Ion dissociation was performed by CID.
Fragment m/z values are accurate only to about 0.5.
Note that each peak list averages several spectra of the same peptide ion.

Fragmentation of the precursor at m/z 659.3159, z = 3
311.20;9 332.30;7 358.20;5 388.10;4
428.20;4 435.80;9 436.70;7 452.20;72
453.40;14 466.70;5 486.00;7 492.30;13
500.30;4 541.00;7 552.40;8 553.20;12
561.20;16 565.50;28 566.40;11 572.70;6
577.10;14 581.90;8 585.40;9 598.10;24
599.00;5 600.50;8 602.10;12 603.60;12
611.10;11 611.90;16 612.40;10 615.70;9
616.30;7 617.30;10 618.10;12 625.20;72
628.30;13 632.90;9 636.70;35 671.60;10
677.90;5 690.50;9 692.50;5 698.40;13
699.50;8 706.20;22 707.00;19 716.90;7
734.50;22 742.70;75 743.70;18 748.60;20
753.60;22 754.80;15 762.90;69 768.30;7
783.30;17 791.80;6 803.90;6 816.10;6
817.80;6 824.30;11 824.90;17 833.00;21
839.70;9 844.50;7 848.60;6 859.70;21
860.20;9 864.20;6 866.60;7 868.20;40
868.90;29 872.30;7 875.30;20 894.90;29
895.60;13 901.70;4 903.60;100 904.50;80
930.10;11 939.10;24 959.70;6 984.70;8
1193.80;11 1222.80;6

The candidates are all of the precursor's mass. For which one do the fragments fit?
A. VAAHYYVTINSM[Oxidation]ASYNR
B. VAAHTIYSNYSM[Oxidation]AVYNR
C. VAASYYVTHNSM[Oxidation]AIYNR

Option C.

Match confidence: secure, 99%
Peak assignments:
311.20,b4-H2O
428.20,b8^2+
452.20,y3
453.40,y3 13C
492.30,b5
561.20,y9^2+
565.50,y4
566.40,y4 13C
611.90,y10^2+
636.70,y5
742.70,y12^2+
762.90,b14^2+
783.30,y6
824.30,y13^2+
844.50,b15^2+
868.20,y14^2+
901.70,b16^2+
903.60,y15^2+
939.10,y16^2+
984.70,y8
1193.80,b11
1222.80,y10